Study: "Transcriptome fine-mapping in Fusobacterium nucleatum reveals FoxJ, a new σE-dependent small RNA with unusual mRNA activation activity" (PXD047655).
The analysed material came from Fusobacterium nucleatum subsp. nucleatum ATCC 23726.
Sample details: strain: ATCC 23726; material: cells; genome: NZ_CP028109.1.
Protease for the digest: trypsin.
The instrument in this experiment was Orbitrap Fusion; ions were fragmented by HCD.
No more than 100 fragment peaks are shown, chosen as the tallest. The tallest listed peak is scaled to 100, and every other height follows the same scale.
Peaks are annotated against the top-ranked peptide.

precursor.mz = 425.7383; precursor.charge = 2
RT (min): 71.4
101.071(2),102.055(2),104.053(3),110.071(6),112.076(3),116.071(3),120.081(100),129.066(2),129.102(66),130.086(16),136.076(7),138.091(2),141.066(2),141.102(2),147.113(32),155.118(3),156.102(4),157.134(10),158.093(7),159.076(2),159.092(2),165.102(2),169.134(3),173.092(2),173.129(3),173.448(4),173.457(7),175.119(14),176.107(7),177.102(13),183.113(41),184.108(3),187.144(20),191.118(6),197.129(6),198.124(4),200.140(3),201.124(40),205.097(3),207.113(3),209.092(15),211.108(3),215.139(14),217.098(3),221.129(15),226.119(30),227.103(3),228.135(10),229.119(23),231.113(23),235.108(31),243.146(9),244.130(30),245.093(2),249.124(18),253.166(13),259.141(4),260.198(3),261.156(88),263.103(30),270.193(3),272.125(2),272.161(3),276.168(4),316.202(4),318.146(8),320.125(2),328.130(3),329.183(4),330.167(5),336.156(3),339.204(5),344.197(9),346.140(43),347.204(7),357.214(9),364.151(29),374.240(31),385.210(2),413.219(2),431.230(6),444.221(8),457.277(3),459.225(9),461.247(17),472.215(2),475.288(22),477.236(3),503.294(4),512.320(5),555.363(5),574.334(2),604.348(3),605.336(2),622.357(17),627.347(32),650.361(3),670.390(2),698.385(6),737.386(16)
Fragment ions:
  147.113 y1
  261.156 y2
  374.240 y3
  475.288 y4
  622.357 y5
  737.386 y6
  229.119 b2
  477.236 b4
  129.102 y1-H2O
  130.086 y1-NH3
  243.146 y2-H2O
  244.130 y2-NH3
  357.214 y3-NH3
  457.277 y4-H2O
  604.348 y5-H2O
  605.336 y5-NH3
  211.108 b2-H2O
  459.225 b4-H2O
  201.124 a2
  329.183 int(TLN)
  346.140 int(DFT-H2O)
  364.151 int(DFT)
  120.081 immonium F
Proposed peptide: LDFTLNK
Confidence: 99%
PTMs: none
Elemental formula: C39H63N9O12
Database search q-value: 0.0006
From protein: ATPase AAA-type core domain-containing protein (HMPREF0397_0949, D5RCL4)
Location: 146-152
Taxon: Fusobacterium nucleatum
Measured neutral mass: 849.462 Da